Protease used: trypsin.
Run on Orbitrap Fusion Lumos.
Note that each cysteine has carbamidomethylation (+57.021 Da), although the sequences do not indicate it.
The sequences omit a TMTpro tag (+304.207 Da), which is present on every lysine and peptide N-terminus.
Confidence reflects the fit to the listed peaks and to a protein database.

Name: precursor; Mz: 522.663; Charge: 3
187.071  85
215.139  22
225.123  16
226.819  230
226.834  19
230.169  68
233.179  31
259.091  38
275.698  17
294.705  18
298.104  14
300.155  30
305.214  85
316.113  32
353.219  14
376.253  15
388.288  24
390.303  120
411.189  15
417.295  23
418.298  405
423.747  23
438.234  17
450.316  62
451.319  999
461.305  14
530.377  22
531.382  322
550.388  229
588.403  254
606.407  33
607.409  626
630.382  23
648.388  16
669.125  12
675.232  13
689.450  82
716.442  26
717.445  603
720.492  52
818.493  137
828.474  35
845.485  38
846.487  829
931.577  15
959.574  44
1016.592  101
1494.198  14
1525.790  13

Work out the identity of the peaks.
451.319 is y1 +K | 550.388 is y2 +V | 275.698 is y2^2 | 607.409 is y3 +G | 720.492 is y4 +L | 418.298 is b1 +I | 531.382 is b2 +I | 588.403 is b3 +G | 717.445 is b4 +E | 846.487 is b5 +Q(deam) | 959.574 is b6 +L | 1016.592 is b7 +G | 828.474 is b5-H2O | 390.303 is a1 | 689.450 is a4 | 818.493 is a5 | 931.577 is a6 | 187.071 is int(GE) | 259.091 is int(EQ(deam)) | 298.104 is int(GEQ(deam)-H2O) | 300.155 is int(IGE) | 316.113 is int(GEQ(deam)) | 305.214 is whole tag

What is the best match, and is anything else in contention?
IIGEQ(deam)LGVK (prob. 0.99)

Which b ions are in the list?
b1, b2, b3, b4, b5, b6 and b7.

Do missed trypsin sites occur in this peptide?
There are none.

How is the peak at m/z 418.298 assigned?
The ion observed at m/z 418.298 is b1. It represents the first residue (I), charge 1+.

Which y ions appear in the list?
y1, y2, y3 and y4.